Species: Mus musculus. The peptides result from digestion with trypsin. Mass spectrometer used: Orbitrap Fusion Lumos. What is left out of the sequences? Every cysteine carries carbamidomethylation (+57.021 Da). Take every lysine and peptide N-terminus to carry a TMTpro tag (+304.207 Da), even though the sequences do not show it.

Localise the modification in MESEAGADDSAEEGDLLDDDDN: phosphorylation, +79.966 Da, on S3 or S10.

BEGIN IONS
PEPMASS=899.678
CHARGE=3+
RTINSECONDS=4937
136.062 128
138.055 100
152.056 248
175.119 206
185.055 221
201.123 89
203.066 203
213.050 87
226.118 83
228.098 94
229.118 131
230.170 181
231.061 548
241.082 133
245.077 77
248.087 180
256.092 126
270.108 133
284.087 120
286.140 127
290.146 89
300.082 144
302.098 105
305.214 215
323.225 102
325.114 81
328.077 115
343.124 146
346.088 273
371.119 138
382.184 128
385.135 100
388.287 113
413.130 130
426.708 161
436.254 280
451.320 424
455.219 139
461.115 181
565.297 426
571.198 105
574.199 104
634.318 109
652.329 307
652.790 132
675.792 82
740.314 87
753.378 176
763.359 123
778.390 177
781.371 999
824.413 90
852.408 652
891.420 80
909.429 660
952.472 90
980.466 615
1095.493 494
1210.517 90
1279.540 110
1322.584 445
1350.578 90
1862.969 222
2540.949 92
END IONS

The peptide is MESEAGADDS(ph)AEEGDLLDDDDN; the site is S10. The ion evidence from b4 at 781.371, b5 at 852.408 and b6 at 909.429 matches a modified S10 and not a modification on S3.

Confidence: very strong
Ions assigned: y2 +DN = 248.09, b1 +M = 436.25, b2 +E = 565.30, b3 +S = 652.33, b4 +E = 781.37, b5 +A = 852.41, b6 +G = 909.43, b7 +A = 980.47, b8 +D = 1095.49, b9 +D = 1210.52, y2-NH3 = 231.06, y3-NH3 = 346.09, y4-NH3 = 461.12, b3-H2O = 634.32, b4-H2O = 763.36, b6-H2O = 891.42, b10-H3PO4 = 1279.54, b11-H3PO4 = 1350.58, a4 = 753.38, a5 = 824.41, a7 = 952.47, DL-CO internal = 201.12, DL internal = 229.12, GDL internal = 286.14, ADD internal = 302.10, intact tag = 305.21